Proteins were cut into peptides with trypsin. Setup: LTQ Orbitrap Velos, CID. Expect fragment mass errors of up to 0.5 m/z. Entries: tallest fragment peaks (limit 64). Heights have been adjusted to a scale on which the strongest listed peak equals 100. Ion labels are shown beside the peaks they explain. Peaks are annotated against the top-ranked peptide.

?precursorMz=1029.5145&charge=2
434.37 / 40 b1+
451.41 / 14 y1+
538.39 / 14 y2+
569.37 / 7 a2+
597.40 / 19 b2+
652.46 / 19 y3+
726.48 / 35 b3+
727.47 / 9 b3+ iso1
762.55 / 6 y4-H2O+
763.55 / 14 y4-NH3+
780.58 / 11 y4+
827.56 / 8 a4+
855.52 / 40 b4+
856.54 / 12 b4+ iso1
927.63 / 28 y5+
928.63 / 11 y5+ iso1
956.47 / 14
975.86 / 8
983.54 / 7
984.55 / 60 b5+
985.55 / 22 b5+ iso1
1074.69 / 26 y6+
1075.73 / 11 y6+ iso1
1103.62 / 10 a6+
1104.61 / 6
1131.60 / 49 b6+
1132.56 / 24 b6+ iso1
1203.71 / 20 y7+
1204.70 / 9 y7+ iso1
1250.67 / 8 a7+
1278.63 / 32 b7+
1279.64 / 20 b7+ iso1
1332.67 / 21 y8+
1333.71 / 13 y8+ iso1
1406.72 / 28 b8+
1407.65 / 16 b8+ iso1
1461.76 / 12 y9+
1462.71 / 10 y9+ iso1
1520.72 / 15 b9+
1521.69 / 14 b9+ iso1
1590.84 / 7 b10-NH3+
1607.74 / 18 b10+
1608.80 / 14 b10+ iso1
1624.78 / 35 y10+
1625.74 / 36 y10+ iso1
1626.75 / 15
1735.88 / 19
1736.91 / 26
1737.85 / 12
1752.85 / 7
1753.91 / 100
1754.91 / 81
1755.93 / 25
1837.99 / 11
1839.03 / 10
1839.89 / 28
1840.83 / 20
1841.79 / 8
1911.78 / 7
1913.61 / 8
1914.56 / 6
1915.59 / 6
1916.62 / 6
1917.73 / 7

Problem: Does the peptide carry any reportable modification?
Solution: Affirmative: an iTRAQ 8-plex tag on the N-terminus and an iTRAQ 8-plex tag on K11.

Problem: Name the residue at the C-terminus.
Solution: Lysine, written K.

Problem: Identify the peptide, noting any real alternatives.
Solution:
1. [iTRAQ8plex]-EYEEEFFQNSK[iTRAQ8plex] (prob. 99%)

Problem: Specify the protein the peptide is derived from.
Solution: Dynamin-like GTPase OPA1, mitochondrial (Opa1, Q2TA68, Rattus norvegicus), residues 517 to 527.

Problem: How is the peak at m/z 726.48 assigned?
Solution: Peak at m/z 726.48, assigned b3+: the first 3 residues (EYE), charge 1+.

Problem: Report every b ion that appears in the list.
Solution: b1, b2, b3, b4, b5, b6, b7, b8, b9 and b10.

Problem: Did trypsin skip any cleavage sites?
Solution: Missed cleavages: none.